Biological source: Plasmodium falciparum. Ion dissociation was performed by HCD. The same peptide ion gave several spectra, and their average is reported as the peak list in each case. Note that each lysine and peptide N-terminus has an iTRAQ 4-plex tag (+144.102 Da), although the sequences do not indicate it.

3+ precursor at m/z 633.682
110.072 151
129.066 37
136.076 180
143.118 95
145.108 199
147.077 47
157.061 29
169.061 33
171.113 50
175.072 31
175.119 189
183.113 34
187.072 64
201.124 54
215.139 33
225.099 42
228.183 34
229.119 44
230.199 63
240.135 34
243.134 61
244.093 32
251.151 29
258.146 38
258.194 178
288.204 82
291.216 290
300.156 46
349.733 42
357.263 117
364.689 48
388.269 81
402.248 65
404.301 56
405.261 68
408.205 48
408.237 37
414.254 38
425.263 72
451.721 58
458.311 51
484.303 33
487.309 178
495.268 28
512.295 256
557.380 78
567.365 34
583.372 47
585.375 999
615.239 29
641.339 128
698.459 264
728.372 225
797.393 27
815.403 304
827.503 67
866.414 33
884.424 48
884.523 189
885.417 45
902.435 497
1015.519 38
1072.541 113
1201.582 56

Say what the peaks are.
  175.119 y1
  288.204 y2
  425.263 y3
  512.295 y4
  641.339 y5
  728.372 y6
  364.689 y6++
  815.403 y7
  408.205 y7++
  902.435 y8
  451.721 y8++
  1015.519 y9
  1072.541 y10
  1201.582 y11
  258.194 b1
  357.263 b2
  585.375 b4
  698.459 b5
  827.503 b6
  884.523 b7
  408.237 y3-NH3
  495.268 y4-NH3
  797.393 y7-H2O
  884.424 y8-H2O
  885.417 y8-NH3
  567.365 b4-H2O
  230.199 a1
  458.311 a3
  557.380 a4
  143.118 int GL-CO
  147.077 int SS-CO
  157.061 int SS-H2O
  169.061 int EG-H2O
  171.113 int GL
  175.072 int SS
  183.113 int LS-H2O
  187.072 int EG
  201.124 int LS
  215.139 int IE-CO
  225.099 int SH
  229.119 int VE
  240.135 int GLS-H2O
  243.134 int IE
  251.151 int HI
  258.146 int GLS
  300.156 int IEG
  110.072 imm(H)
  145.108 cleaved tag

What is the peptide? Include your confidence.
#1 IVEVIEGLSSSESHIR, 0.99

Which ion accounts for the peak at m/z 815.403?
You are looking at y7 at m/z 815.403, which corresponds to the last 7 residues (SSESHIR), charge 1+.

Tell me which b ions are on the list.
b1, b2, b4, b5, b6 and b7.